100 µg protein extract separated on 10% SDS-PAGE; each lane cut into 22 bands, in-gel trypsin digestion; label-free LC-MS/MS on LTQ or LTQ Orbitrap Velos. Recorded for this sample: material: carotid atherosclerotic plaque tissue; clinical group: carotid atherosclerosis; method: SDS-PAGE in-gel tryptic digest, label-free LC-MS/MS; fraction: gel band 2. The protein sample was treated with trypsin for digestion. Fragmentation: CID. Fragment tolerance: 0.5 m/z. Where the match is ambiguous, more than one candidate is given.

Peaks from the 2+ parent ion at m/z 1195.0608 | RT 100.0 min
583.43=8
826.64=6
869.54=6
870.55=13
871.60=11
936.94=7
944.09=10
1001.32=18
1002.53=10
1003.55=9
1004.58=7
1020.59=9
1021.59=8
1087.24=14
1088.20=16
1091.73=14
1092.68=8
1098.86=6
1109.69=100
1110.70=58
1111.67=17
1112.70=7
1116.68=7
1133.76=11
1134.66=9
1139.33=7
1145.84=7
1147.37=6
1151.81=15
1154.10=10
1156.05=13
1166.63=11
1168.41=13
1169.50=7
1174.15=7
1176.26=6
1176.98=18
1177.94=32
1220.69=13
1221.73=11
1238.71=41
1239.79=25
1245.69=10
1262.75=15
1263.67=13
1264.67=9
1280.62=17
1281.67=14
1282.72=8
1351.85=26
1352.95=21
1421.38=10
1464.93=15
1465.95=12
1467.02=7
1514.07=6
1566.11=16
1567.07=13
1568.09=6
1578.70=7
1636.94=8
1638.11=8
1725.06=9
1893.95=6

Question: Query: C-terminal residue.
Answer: Lysine, K.

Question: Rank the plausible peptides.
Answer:
1. SEGDNYSATLLEPAASSLSPDHK - 99%

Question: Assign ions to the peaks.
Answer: y5 at 583.43 | y8 at 870.55 | y18^2+ at 944.09 | y19^2+ at 1001.32 | b10-H2O at 1020.59 | y21^2+ at 1087.24 | y11-H2O at 1091.73 | y11 at 1109.69 | y11 M+1 at 1110.70 | y22^2+ or b11 at 1151.81 | y12-H2O at 1220.69 | y12 at 1238.71 | y12 M+1 at 1239.79 | b12-H2O at 1262.75 | b12 at 1280.62 | b12 M+1 at 1281.67 | y13 at 1351.85 | y13 M+1 at 1352.95 | y14 at 1464.93 | y14 M+1 at 1465.95 | y16 at 1636.94 | y16 M+1 at 1638.11 | b19 at 1893.95

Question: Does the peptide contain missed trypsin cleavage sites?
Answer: None.

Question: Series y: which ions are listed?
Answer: y5, y8, y11, y12, y13, y14, y16, y18, y19 and y21.

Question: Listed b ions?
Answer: b12 and b19.

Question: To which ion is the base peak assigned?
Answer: For m/z 1109.69, the assignment is y11: the last 11 residues (PAASSLSPDHK), charge 1+.